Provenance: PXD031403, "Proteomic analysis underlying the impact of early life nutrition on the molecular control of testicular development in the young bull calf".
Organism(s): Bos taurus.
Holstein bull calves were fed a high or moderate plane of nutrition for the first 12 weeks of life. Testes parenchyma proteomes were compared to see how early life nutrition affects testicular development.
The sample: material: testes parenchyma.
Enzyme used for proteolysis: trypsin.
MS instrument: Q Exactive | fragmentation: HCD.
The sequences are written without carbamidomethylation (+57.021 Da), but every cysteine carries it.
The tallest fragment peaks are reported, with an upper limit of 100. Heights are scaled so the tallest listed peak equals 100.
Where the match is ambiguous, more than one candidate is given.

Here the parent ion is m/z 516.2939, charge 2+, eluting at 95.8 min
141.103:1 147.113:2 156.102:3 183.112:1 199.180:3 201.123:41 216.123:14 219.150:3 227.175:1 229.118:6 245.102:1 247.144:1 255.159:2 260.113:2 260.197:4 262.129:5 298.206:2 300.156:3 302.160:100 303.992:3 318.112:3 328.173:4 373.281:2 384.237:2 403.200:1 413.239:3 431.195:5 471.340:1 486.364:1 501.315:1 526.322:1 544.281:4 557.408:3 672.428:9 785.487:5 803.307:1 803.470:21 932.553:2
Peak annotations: 147.113 is y1; 260.197 is y2; 373.281 is y3; 486.364 is y4; 557.408 is y5; 672.428 is y6; 803.470 is y7; 229.118 is b2; 201.123 is a2; 300.156 is internal DAL; 318.112 is internal MDA; 413.239 is internal DALI; 431.195 is internal IMDA
Rank 1: DIMDALILK (confident, 99%)
Modifications: none | Chemical formula: C46H82N10O14S | Precursor error: -0.0 ppm | Bond coverage: 7 of 8 | Source protein: Leucine rich repeat containing 47 (LRRC47, A0AAA9TA93) | Organism: Bos taurus | Precursor neutral mass: 1030.573 Da | Residues the ladder does not order: D1-I2